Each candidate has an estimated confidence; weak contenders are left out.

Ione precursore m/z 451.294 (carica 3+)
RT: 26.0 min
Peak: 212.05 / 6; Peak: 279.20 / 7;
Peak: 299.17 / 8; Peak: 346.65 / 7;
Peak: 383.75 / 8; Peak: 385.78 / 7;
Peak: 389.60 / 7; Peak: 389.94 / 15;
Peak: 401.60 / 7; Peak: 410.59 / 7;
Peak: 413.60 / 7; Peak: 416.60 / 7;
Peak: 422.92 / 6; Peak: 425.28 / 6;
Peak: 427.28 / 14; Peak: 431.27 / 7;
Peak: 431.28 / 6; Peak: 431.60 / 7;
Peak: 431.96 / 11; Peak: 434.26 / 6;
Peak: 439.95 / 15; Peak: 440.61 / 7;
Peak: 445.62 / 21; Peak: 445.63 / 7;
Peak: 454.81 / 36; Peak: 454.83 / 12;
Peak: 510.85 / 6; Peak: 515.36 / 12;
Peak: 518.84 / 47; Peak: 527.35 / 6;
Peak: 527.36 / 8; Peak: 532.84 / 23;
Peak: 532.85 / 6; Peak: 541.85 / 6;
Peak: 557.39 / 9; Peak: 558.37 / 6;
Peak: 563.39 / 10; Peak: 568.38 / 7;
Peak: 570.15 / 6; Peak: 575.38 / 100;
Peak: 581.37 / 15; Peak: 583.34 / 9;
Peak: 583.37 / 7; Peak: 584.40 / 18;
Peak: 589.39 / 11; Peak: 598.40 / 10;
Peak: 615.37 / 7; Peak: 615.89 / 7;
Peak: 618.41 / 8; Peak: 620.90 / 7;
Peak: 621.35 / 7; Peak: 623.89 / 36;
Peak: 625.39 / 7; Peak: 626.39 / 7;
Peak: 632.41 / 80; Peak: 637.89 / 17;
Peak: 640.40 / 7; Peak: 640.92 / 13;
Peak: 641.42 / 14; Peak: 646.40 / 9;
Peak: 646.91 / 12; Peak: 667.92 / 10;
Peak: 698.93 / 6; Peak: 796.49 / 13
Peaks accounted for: y4+ at 557.39; y4++ at 279.20; y8++ at 527.35; y9+++ at 389.60; y10++ at 640.92; b3+ at 299.17; b5+ at 583.34; b9++ at 532.84; b10++ at 589.39; y3-NH3+ at 427.28; y7-NH3++ at 454.81; y8-NH3++ at 518.84; y9-NH3++ at 575.38; y10-NH3++ at 632.41; prec-NH3+++ at 445.62; y10++ iso1 at 641.42
Hits:
- ANLQRVLLRLR, probability 99%
Modified residues: none
Explained intensity: 48%
Protein: Epididymis-specific alpha-mannosidase (Man2b2, O54782)
Observed mass: 1350.860 Da

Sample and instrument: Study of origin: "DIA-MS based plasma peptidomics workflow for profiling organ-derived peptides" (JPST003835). The sample under study is from Mus musculus. No protease was added before measurement. The peptides were measured on timsTOF HT.